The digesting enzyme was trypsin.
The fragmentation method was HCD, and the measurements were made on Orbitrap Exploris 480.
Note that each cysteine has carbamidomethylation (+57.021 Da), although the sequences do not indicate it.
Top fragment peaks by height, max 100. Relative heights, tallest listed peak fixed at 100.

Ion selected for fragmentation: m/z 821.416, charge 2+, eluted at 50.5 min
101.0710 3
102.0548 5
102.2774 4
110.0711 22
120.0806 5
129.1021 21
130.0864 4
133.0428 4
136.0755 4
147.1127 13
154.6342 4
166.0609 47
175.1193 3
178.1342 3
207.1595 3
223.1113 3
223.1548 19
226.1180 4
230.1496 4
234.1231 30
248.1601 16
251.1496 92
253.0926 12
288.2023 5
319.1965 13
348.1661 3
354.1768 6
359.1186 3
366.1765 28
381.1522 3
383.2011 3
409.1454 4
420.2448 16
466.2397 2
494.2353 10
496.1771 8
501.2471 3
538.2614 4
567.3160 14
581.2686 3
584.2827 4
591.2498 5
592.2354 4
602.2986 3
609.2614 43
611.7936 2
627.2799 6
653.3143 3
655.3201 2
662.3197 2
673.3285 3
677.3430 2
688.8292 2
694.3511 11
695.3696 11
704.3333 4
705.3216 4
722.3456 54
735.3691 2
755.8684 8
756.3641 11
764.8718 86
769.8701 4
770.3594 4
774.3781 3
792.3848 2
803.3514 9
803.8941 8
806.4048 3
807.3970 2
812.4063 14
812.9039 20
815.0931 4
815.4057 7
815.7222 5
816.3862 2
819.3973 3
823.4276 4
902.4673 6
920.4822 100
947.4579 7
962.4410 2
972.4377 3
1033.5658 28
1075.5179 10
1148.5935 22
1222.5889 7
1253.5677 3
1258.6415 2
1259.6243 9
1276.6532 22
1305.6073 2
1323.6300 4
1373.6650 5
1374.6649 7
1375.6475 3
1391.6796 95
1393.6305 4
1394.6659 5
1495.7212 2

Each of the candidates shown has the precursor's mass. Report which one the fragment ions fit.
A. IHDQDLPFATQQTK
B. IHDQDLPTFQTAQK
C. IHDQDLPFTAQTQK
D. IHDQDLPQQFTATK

Candidate D. Matched b and y ions per candidate: 17 for A, 15 for B, 15 for C and 28 for D.

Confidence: 0.99
Annotation: 147.1127 y1 | 248.1601 y2 | 319.1965 y3 | 420.2448 y4 | 567.3160 y5 | 695.3696 y6 | 823.4276 y7 | 920.4822 y8 | 1033.5658 y9 | 1148.5935 y10 | 1276.6532 y11 | 1391.6796 y12 | 764.8718 y13 2+ | 251.1496 b2 | 366.1765 b3 | 494.2353 b4 | 609.2614 b5 | 722.3456 b6 | 819.3973 b7 | 947.4579 b8 | 1075.5179 b9 | 538.2614 b9 2+ | 1222.5889 b10 | 611.7936 b10 2+ | 1323.6300 b11 | 662.3197 b11 2+ | 1394.6659 b12 | 1495.7212 b13 | 129.1021 y1-H2O | 130.0864 y1-NH3 | 230.1496 y2-H2O | 806.4048 y7-NH3 | 902.4673 y8-H2O | 1258.6415 y11-H2O | 1259.6243 y11-NH3 | 1373.6650 y12-H2O | 755.8684 y13-H2O 2+ | 756.3641 y13-NH3 2+ | 348.1661 b3-H2O | 591.2498 b5-H2O | 592.2354 b5-NH3 | 704.3333 b6-H2O | 705.3216 b6-NH3 | 653.3143 b11-H2O 2+ | 688.8292 b12-H2O 2+ | 223.1548 a2 | 466.2397 a4 | 581.2686 a5 | 694.3511 a6 | 812.4063 precursor-H2O 2+ | 812.9039 precursor-NH3 2+ | 226.1180 int. PQ | 253.0926 int. HD | 354.1768 int. PQQ | 359.1186 int. DQD | 381.1522 int. HDQ | 496.1771 int. HDQD | 501.2471 int. PQQF | 673.3285 int. PQQFTA | 101.0710 immonium Q | 110.0711 immonium H | 120.0806 immonium F | 1374.6649 y12-H2O isotope